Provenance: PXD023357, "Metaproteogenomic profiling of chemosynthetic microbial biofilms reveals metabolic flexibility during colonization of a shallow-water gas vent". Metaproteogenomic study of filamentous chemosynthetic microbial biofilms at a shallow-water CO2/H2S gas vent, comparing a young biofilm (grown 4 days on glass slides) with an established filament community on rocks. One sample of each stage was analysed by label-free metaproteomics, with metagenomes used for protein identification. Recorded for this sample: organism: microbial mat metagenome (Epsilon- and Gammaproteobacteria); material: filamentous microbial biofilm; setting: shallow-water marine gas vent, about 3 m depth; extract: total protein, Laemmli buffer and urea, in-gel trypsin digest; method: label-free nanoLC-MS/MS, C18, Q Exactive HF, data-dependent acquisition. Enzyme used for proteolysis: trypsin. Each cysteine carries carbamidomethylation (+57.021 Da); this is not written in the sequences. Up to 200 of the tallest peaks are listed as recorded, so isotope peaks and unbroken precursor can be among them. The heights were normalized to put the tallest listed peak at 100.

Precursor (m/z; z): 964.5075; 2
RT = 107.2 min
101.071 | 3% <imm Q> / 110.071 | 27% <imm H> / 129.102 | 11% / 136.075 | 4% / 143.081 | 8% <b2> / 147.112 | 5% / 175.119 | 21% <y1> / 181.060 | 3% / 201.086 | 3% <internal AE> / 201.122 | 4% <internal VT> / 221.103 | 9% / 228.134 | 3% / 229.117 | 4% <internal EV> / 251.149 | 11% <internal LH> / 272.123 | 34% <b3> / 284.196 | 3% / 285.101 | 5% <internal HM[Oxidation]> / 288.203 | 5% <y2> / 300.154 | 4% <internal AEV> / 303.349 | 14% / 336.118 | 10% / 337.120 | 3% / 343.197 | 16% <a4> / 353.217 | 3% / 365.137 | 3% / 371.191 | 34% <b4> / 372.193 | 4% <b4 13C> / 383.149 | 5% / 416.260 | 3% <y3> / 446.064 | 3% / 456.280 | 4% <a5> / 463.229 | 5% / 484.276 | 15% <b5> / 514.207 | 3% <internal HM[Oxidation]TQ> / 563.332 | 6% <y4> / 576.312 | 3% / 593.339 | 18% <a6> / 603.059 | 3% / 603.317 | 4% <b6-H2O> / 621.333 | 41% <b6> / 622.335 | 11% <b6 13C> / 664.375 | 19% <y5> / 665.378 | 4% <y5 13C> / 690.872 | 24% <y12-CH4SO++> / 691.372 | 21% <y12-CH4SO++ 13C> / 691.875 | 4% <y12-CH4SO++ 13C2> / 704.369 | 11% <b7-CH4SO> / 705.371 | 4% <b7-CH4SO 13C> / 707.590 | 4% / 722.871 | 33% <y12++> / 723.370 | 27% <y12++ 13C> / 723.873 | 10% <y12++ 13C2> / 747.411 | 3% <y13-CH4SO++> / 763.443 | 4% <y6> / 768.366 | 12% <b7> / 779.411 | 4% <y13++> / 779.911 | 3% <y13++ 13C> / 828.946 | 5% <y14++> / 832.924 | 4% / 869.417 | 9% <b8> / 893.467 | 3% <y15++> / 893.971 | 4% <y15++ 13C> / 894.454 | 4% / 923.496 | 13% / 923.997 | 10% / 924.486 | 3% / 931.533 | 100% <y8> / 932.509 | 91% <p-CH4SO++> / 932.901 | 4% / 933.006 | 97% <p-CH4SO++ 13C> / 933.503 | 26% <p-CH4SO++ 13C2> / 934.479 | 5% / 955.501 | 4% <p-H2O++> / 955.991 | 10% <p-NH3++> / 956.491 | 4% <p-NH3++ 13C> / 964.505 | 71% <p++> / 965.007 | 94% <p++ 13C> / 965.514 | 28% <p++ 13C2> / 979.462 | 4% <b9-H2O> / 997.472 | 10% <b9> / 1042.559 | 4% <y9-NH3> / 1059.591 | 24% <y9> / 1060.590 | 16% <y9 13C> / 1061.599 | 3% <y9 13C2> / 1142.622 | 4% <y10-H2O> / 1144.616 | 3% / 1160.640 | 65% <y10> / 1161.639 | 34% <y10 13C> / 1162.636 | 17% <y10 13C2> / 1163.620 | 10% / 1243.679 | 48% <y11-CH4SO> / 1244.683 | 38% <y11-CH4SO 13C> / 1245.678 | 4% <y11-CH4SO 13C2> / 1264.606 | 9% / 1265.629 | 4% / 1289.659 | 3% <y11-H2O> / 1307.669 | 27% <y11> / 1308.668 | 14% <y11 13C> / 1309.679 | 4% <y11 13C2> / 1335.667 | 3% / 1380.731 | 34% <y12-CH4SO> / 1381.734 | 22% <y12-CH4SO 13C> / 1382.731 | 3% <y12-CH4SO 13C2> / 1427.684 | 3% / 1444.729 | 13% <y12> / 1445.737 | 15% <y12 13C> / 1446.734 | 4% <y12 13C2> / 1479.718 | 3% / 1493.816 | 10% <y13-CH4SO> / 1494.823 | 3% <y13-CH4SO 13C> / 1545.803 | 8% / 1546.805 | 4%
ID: AAEVLHM[Oxidation]TQPAVTFQIR, probability 0.99
Mass error: +1.0 ppm; Intensity explained: 89%; Bond coverage: 14 of 16; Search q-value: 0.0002; Order taken from the database: P10-A11